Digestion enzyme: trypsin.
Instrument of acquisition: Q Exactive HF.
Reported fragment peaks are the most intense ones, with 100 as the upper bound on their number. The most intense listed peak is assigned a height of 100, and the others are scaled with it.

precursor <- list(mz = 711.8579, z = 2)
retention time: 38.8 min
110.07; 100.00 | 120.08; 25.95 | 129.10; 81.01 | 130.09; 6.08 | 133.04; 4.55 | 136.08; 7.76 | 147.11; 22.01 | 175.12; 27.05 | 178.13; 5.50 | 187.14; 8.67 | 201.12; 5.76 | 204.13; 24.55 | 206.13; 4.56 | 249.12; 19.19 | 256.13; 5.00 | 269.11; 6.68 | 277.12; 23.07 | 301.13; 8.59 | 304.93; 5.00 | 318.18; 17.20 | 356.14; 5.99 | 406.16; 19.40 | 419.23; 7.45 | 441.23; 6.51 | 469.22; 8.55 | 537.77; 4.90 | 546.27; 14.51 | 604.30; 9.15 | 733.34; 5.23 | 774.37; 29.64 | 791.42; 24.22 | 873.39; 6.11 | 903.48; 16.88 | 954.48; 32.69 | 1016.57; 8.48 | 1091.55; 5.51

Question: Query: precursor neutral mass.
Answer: In daltons, 1421.701, from (m/z − 1.00728) × 2.

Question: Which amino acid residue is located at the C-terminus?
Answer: Lysine (K).

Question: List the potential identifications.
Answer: LSMHYTGTLTNGK, near certain, 99%

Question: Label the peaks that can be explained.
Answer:
m/z 110.07: imm. H
m/z 129.10: y1-H2O
m/z 130.09: y1-NH3
m/z 136.08: imm. Y
m/z 147.11: y1
m/z 201.12: b2
m/z 204.13: y2
m/z 269.11: internal-MH
m/z 301.13: internal-HY
m/z 318.18: y3
m/z 356.14: internal-SMH
m/z 419.23: y4
m/z 441.23: a4
m/z 469.22: b4
m/z 537.77: y10-NH3^2
m/z 546.27: y10^2
m/z 733.34: b6
m/z 791.42: y8
m/z 873.39: b8-H2O
m/z 954.48: y9
m/z 1091.55: y10

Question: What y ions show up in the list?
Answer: y1, y2, y3, y4, y8, y9 and y10.

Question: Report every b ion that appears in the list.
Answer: b2, b4 and b6.

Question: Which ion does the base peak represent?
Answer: m/z 110.07: imm. H, the immonium ion of histidine.

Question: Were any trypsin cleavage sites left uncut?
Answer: Count: 0.